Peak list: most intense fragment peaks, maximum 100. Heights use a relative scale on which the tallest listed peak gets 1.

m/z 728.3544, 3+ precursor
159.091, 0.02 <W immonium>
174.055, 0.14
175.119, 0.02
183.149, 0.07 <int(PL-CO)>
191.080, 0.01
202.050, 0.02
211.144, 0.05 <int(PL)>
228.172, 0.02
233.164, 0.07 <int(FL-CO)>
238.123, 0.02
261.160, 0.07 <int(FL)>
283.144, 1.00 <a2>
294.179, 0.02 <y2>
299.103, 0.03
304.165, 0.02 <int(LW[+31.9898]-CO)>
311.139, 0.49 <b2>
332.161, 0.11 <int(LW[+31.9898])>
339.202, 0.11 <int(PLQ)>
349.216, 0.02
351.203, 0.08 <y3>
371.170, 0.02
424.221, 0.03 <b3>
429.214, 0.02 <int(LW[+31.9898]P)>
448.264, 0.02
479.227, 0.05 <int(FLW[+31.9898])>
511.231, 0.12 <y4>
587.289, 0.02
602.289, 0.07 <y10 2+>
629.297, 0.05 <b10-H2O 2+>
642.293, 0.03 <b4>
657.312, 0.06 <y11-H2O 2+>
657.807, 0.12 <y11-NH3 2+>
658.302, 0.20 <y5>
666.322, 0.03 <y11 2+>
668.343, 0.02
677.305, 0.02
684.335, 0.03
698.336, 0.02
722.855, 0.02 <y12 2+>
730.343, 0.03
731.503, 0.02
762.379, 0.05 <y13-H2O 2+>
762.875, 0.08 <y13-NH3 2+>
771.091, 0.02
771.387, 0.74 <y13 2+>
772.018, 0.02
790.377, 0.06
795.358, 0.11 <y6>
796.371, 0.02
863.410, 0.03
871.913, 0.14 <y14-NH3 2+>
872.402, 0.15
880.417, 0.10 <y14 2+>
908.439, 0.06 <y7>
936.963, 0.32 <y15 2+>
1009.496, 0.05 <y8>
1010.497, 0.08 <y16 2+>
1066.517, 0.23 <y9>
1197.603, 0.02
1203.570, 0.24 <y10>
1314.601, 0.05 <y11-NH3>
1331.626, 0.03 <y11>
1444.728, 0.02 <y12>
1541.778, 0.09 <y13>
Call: YFLW[+31.9898]PLQHGTLHFC[+57.0215]GFK
Confidence in the match: fairly high, 90%
Modifications: dioxidation on W4 and carbamidomethylation on C14; Chemical formula: C106H143N25O24S; Calculated mass: 2182.0459 Da; Explained intensity: 87%; Bonds covered: 15 of 16; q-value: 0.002; Source protein: Ribosyldihydronicotinamide dehydrogenase [quinone] (Nqo2, Q9JI75); Position in protein: 167-183; Neutral mass: 2182.041 Da

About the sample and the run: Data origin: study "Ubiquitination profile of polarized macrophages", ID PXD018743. The sample material stems from Mus musculus. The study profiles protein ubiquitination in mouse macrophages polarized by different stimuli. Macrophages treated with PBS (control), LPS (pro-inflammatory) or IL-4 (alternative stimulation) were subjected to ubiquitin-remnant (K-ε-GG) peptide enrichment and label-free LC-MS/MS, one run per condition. Sample details: material: macrophages; treatment: lipopolysaccharide; extract: K-ε-GG ubiquitin remnant peptide enrichment. The protease used was trypsin. Instrument = Q Exactive; fragmentation = HCD.